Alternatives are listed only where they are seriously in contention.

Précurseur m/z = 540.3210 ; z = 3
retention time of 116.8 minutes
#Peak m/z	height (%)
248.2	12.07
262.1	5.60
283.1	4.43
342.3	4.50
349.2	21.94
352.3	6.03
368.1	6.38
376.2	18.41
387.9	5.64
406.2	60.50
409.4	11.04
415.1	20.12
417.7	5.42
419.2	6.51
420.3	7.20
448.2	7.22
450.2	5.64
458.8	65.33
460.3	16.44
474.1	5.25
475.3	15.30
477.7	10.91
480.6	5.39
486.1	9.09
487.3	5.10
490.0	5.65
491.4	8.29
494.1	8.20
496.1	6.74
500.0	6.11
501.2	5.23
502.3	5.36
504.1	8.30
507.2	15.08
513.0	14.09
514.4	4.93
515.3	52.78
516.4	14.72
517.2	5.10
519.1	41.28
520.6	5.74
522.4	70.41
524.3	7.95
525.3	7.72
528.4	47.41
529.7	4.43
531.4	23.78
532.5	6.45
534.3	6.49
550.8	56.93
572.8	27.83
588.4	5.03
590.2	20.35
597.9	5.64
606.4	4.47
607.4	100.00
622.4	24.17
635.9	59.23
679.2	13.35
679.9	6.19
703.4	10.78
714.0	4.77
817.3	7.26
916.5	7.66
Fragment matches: 262.1 = y2 +SR, 349.2 = y3 +S, 406.2 = y4 +G, 519.1 = y5 +I, 590.2 = y6 +A, 703.4 = y7 +L, 352.3 = y7^2, 528.4 = b3 +[TMT6plex]-LQG, 409.4 = b6^2 +FAA, 916.5 = b7 +V, 458.8 = b7^2, 515.3 = b8^2 +L, 550.8 = b9^2 +A, 607.4 = b10^2 +I, 635.9 = b11^2 +G, 679.2 = b12^2 +S, 502.3 = y5-NH3
Likeliest peptide: [TMT6plex]-LQGFAAVLAIGSSR, probability 0.99
Bond coverage: 8 of 13 | Protein: E3 ubiquitin-protein ligase UBR4 (UBR4, Q5T4S7) | Neutral mass: 1617.941 Da

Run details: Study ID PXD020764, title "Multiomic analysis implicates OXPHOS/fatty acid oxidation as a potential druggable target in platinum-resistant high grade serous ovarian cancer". Derived from Homo sapiens. The sample: material: cells; health: high grade serous ovarian cancer; extract: acetyl-lysine peptide enrichment (acetylome); multiplexed conditions: cell line pairs (platinum-sensitive and resistant), carboplatin 8 h, 24 h or vehicle, plus bridge channel. Protein digestion was performed with trypsin. How were the spectra acquired? On Orbitrap Fusion, using CID. Fragments were measured at unit resolution, so match them within 0.5 m/z.